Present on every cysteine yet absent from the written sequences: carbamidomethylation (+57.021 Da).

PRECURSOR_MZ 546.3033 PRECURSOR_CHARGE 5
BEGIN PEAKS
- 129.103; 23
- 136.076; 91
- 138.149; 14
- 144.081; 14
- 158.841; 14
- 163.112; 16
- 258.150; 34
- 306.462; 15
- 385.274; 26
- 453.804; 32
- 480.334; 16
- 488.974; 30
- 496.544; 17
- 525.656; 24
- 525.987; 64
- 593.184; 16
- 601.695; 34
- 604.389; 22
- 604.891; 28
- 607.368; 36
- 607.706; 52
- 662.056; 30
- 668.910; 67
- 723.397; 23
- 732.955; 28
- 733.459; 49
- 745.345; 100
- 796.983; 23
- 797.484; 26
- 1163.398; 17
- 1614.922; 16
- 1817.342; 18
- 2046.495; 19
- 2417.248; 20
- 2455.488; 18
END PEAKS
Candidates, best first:
- DGRTLSDYNIQKESTLHLVLRLR [90%]
Mods: none; Formula: C118H199N37O37; Mass error: -1.0 ppm; Intensity explained: 57%; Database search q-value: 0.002; Termini: one end was not made by the enzyme; Order not shown by the fragments: D1-D7, N9-I10, S14-L16, L18-R23
Peak labels: 385.274 y6++, 453.804 y7++, 604.389 y10++, 668.910 y11++, 732.955 y12++, 488.974 y12+++, 796.983 y13++, 607.368 y15+++, 745.345 b7, 136.076 Y immonium, 604.891 y10++ 13C, 607.706 y15+++ 13C, 733.459 y12++ 13C, 797.484 y13++ 13C

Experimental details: Sample organism: Trichoplusia ni. Experimental condition: strain: High Five cells; material: purified recombinant human UBR4/KCMF1/CALM1 complex with copurified insect proteins; extract: HisTrap affinity and size-exclusion purification. The sample was digested using Asp-N. Fragment spectra were generated by HCD and measured on Orbitrap Exploris 480.